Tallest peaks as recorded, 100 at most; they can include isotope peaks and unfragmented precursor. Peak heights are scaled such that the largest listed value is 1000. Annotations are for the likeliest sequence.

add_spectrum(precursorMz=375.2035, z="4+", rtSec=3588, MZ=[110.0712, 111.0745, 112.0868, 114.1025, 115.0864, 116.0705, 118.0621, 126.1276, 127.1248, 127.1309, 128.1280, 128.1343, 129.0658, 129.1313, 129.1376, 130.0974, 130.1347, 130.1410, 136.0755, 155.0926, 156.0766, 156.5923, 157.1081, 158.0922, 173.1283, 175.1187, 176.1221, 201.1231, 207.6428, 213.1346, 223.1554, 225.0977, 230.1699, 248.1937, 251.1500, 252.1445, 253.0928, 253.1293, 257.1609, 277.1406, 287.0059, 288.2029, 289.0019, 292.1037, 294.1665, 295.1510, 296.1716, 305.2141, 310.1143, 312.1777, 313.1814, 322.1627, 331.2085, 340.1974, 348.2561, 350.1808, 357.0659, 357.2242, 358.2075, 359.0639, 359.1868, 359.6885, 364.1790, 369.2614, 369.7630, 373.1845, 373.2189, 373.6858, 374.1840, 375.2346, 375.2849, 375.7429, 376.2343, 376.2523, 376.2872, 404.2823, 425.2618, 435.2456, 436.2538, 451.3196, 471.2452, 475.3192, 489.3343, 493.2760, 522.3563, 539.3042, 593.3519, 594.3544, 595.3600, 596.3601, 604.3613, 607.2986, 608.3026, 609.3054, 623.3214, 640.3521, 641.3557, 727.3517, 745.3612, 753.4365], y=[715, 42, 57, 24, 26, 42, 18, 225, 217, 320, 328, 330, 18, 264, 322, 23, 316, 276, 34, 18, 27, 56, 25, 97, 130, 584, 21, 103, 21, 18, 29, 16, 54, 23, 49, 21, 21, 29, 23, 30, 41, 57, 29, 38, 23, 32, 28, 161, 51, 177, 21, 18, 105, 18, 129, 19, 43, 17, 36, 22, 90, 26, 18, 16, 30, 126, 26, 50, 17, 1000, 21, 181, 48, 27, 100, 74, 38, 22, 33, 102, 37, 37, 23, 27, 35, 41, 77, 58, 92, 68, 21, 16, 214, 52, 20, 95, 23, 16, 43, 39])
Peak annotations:
175.12: y1 +R
312.18: y2 +H
156.59: y2++
425.26: y3 +L
213.13: y3++
539.30: y4 +N
640.35: y5 +T
753.44: y6 +L
436.25: b1 +[TMTpro]-M
493.28: b2 +G
608.30: b3 +D
745.36: b4 +H
373.18: b4++
157.11: y1-H2O
158.09: y1-NH3
294.17: y2-H2O
295.15: y2-NH3
623.32: y5-NH3
727.35: b4-H2O
364.18: b4-H2O++
471.25: b6-H2O++
223.16: int HL-CO
225.10: int DH-CO
251.15: int HL
253.09: int DH
310.11: int GDH
110.07: imm(H)
112.09: imm(R-NH3)
305.21: whole tag
126.13: tag reporter
127.12: tag reporter
127.13: tag reporter
128.13: tag reporter
128.13: tag reporter
129.13: tag reporter
129.14: tag reporter
130.13: tag reporter
130.14: tag reporter
111.07: imm(H) M+1
176.12: y1 M+1
313.18: y2 M+1
373.69: b4++ M+1
374.18: b4++ M+2
609.31: b3 M+1
641.36: y5 M+1
Sequences that fit:
1. [TMTpro]-MGDHLTNLHR - high
Chemical formula: C57[13C]7H105N19[15N]2O18S | Calculated mass: 1496.7843 Da | Precursor mass error: +0.4 ppm | Explained intensity: 62% | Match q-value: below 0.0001 | From protein: Ferritin light chain (FTL, P02792) | Measured neutral mass: 1496.785 Da

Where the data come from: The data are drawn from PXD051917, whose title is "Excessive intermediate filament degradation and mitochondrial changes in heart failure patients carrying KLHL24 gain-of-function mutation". The sample analysed here came from Homo sapiens. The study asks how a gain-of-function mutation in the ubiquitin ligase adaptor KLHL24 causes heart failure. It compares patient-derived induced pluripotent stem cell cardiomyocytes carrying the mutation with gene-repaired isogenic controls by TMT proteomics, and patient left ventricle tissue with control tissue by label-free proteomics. Digestion was done with trypsin. Note that the data were acquired on Orbitrap Exploris 480 with HCD fragmentation.